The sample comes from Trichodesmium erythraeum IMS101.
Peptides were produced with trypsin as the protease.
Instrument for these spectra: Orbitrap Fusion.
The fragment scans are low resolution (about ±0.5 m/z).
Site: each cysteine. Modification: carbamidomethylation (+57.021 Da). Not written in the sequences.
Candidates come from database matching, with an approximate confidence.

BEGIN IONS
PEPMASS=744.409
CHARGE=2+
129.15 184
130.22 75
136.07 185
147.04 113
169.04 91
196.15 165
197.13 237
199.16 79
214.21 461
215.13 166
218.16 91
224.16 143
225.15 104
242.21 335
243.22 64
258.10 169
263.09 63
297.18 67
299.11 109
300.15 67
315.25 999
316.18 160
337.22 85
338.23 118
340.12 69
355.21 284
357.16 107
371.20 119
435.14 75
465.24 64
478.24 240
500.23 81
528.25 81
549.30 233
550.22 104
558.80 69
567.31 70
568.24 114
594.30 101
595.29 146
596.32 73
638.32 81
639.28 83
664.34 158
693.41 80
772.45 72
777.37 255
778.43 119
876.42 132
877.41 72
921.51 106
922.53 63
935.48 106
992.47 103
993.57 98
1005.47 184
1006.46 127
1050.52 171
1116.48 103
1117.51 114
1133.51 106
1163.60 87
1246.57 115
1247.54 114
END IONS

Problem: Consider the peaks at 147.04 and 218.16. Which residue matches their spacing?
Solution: Observed 71.12, residue mass 71.04, matched to alanine (A).

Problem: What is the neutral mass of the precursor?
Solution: Applying (m/z − 1.00728) × 2 yields 1486.803 Da.

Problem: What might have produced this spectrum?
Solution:
  QLIQEVLDAYPAK	0.99

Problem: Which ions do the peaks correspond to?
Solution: 129.15 y1-H2O, 136.07 Imm-Y, 147.04 y1, 214.21 a2, 218.16 y2, 224.16 b2-H2O, 242.21 b2, 297.18 y3-H2O, 315.25 y3, 337.22 b3-H2O, 338.23 b3-NH3, 355.21 b3, 465.24 b4-H2O, 478.24 y4, 549.30 y5, 550.22 y5+i, 567.31 y10^2, 594.30 b5-H2O, 595.29 b5-NH3, 596.32 b5-NH3+i, 664.34 y6, 693.41 b6-H2O, 777.37 y7, 778.43 y7+i, 876.42 y8, 877.41 y8+i, 921.51 b8-H2O, 992.47 b9-H2O, 1005.47 y9, 1006.46 y9+i, 1133.51 y10, 1246.57 y11, 1247.54 y11+i

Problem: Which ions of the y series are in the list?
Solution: y1, y2, y3, y4, y5, y6, y7, y8, y9, y10 and y11.

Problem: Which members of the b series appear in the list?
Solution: b2 and b3.